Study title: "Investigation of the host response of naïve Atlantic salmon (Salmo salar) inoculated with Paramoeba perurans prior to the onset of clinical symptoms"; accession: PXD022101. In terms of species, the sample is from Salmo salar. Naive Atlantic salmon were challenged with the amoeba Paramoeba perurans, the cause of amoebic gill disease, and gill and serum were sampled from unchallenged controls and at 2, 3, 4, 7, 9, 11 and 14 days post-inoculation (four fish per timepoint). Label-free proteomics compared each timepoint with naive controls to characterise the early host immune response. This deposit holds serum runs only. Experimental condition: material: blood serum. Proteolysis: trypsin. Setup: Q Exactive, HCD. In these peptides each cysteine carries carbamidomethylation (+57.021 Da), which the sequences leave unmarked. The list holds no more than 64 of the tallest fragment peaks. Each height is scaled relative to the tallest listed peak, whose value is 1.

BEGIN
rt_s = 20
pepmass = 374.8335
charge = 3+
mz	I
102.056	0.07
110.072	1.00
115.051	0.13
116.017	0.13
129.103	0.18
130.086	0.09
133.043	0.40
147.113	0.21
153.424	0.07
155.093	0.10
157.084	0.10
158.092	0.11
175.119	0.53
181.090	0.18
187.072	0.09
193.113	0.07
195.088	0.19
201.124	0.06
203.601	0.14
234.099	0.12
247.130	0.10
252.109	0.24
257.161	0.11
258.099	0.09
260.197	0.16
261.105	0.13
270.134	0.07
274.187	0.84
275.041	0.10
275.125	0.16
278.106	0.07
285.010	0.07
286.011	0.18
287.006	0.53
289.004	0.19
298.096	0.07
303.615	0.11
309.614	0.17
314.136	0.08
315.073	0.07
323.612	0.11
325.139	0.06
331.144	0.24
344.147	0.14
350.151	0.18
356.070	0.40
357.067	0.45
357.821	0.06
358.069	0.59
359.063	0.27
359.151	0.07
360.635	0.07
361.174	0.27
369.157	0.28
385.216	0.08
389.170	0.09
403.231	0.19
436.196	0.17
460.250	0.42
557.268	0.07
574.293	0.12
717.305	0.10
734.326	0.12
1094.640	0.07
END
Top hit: GGHHCNGEVR
Posterior probability: 99%
Close rivals: none
Modifications: only the fixed ones | Calculated mass: 1121.4785 Da | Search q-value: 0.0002 | Source protein: Complement component C7 (CO7, B5X0R1) | Residues: 528-537 | Residues the ladder does not order: none
Assignments: 110.072 [immonium H]; 274.187 [y2]; 175.119 [y1]; 460.250 [y4]; 133.043 [immonium C(cam)]; 369.157 [precursor-NH3(3+)]; 361.174 [a4]; 252.109 [b3]; 195.088 [b4(2+)]; 403.231 [y3]; 436.196 [y7(2+)]; 275.125 [int(HH)]; 115.051 [b2]; 734.326 [y6]; 574.293 [y5]; 234.099 [b3-H2O]; 323.612 [b6-NH3(2+)]; 257.161 [y2-NH3]; 158.092 [y1-NH3]; 717.305 [y6-NH3]; 247.130 [int(HH-CO)]; 389.170 [b4]; 187.072 [int(GE)]; 385.216 [y3-H2O]; 102.056 [immonium E]; 360.635 [b7(2+)]; 359.151 [y6-NH3(2+)]; 557.268 [y5-NH3]; 193.113 [y3-H2O(2+)]; 298.096 [int(HC)]